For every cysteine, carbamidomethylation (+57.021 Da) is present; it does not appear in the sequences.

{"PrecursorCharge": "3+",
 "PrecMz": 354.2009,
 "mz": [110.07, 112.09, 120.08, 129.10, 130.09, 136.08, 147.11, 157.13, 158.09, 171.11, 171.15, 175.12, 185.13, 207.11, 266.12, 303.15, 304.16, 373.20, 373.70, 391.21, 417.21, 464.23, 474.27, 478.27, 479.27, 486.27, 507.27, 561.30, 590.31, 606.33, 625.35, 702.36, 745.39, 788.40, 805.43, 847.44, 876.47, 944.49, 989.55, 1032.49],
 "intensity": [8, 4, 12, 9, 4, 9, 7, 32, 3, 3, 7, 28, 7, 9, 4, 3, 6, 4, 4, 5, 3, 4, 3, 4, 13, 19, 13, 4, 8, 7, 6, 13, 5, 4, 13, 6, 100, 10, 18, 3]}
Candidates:
1. ALAYRPVDR | confident, 98%
PTMs: none
Molecular formula: C47H77N15O13
Precursor error: -1.6 ppm
Matched intensity: 59%
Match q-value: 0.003
Residues whose order the peaks leave open: Y4-R5, P6-D8
Fragment ions:
112.09  Imm-R-NH3
136.08  Imm-Y
157.13  a2
158.09  y1-NH3
175.12  y1
185.13  b2
391.21  internal AYR
486.27  y4
625.35  y5-NH3
788.40  y6-NH3
805.43  y6
876.47  y7
989.55  y8

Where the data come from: Species of origin: Trypanosoma brucei. Sample details: material: cells; time: bloodstream form. Proteolysis was carried out with trypsin. The measurements were made on Q Exactive. Peaks come from MaxQuant's processed lists, in which most multiply charged fragments are given as 1+.